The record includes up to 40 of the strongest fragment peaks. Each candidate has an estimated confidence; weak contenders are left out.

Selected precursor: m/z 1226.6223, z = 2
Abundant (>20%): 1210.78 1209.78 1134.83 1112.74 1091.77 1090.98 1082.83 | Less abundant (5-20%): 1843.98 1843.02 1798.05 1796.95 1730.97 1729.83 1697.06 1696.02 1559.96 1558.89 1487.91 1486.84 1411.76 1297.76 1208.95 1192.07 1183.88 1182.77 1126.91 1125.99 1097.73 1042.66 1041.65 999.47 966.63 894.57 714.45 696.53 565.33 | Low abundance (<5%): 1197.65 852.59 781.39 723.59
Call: IASPSSITHFNSLMNEIQNNVK[Label:13C(6)15N(2)] - confident, 99%
Modified residues: a heavy SILAC label on K22 | Theoretical neutral mass: 2451.2308 Da | Explained intensity: 40% | Bond coverage: 13 of 21 | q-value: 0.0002 | Source protein: Cell envelope-related transcriptional attenuator (NWMN_2211, A0A0H3KIE3) | Position in protein: 234-255 | Residues the ladder does not order: I1-A2, S3-P4, S6-I7, S12-L13, Q18-K22
Fragment assignments: 1134.83: y20(2+), 1558.89: y13, 1411.76: y12, 1696.02: y14, 1796.95: y15, 894.57: b9, 1559.96: y13 isotope, 1697.06: y14 isotope, 1297.76: y11, 1798.05: y15 isotope, 999.47: y17(2+), 1729.83: b16, 1486.84: b14, 1487.91: b14 isotope, 1042.66: y18(2+), 1097.73: y9, 1843.02: b17, 966.63: y8, 1041.65: b10, 1730.97: b16 isotope, 723.59: y6, 852.59: y7

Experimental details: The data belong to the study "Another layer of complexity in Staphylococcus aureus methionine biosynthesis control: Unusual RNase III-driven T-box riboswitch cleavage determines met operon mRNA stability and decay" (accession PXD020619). The sample was obtained from Staphylococcus aureus subsp. aureus str. Newman. Sample details: strain: Newman; material: cells; medium: chemically defined medium without methionine; treatment: methionine addition after methionine deprivation; dose: 10 mM methionine. The digest was prepared with trypsin. Fragment masses are of low resolution, good to about 0.5 m/z.